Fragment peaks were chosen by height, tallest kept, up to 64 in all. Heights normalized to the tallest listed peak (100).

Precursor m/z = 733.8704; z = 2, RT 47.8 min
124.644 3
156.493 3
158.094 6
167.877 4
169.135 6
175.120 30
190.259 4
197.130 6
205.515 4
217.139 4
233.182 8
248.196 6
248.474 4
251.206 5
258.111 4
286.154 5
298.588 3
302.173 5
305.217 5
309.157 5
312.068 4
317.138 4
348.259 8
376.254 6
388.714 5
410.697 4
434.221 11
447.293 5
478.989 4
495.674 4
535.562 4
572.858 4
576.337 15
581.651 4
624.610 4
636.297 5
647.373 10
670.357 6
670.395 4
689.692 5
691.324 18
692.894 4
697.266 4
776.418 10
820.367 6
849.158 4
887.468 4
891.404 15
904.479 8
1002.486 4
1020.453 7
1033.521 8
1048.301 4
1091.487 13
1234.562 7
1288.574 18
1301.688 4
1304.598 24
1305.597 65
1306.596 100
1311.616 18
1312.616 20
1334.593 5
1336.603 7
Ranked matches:
1) [+304.2071]-AAEAEQEMQR [0.99]
Modifications: a TMTpro tag on the N-terminus
Calculated monoisotopic mass: 1465.7156 Da
From protein: Merlin (Nf2, P46662)
Precursor neutral mass: 1465.726 Da
Order not shown by the fragments: M8-Q9
Marked peaks:
ion	m/z
y_1	175.120
y_5	691.324
y_7	891.404
b_3	576.337
y_9	1091.487
y_3	434.221
b_5	776.418
b_4	647.373
a_1	348.259
b_6	904.479
b_7	1033.521
y_8	1020.453
y_1-NH3	158.094
b_1	376.254
y_6	820.367
y_2-NH3	286.154
b_2	447.293
tag ion	305.217

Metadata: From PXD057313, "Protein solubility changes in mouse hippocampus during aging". The sample originates from Mus musculus. Sample conditions: run type: fraction series; material: hippocampus; fraction: 13. Digestion: trypsin. How were the spectra acquired? On Orbitrap Exploris 480, using HCD.